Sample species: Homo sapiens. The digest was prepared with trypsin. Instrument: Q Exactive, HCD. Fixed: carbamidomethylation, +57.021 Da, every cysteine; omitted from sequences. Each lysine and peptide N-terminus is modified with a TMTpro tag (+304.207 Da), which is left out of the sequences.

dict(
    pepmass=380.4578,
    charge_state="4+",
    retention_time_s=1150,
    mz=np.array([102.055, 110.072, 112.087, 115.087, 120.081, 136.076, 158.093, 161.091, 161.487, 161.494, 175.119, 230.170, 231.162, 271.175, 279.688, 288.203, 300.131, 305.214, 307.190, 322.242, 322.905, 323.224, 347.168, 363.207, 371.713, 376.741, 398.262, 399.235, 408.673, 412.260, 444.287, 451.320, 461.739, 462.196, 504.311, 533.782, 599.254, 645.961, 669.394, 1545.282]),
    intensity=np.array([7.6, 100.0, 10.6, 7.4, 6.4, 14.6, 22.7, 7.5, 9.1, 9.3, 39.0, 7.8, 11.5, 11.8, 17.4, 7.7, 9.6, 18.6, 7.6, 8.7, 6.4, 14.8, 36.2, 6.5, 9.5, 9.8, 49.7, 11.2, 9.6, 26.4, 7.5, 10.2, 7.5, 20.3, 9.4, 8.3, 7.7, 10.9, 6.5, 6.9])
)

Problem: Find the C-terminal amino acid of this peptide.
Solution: Arginine, i.e. R.

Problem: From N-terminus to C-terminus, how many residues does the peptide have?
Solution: It contains 11 residues.

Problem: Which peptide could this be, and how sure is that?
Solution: {"RPPPAPHDGDR": "99%"}

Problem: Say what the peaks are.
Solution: 110.072 imm. H, 112.087 imm. R-NH3, 158.093 y1-NH3, 175.119 y1, 231.162 b1++, 271.175 b2-NH3++, 279.688 b2++, 300.131 y5++, 305.214 intact tag, 347.168 y3, 376.741 b4++, 412.260 b5++, 462.196 y4, 599.254 y5